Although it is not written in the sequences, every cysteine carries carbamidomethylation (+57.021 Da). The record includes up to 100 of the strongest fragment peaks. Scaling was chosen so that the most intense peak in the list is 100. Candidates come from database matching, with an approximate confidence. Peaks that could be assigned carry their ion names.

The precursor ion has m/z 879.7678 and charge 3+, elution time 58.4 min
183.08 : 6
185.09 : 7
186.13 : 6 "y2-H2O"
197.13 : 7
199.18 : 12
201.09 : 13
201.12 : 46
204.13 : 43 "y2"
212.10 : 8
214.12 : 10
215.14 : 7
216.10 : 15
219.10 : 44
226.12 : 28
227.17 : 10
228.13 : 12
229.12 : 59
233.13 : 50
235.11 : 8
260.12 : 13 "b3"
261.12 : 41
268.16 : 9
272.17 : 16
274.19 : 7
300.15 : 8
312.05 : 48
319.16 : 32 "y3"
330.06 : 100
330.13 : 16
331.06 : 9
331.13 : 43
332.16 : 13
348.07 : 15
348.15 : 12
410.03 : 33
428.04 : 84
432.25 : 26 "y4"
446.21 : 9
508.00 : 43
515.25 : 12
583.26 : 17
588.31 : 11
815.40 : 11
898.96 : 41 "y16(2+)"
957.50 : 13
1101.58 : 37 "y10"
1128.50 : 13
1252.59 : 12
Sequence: TASPYASYPQYGHIVNVDEIIDGK - very likely
PTMs: none; Molecular formula: C119H177N29O39; Error: +2.2 ppm; Intensity explained: 18%; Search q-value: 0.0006; Observed mass: 2636.282 Da; Order taken from the database: T1-S3, P4-Y8, P9-I14, V15-I20, G23-K24

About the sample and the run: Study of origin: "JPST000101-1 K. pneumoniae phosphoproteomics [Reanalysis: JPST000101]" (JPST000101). The sample originates from Klebsiella pneumoniae. Recorded for this sample: extract: phosphopeptide enrichment. The sample was digested using trypsin. The spectra were recorded on TripleTOF 5600.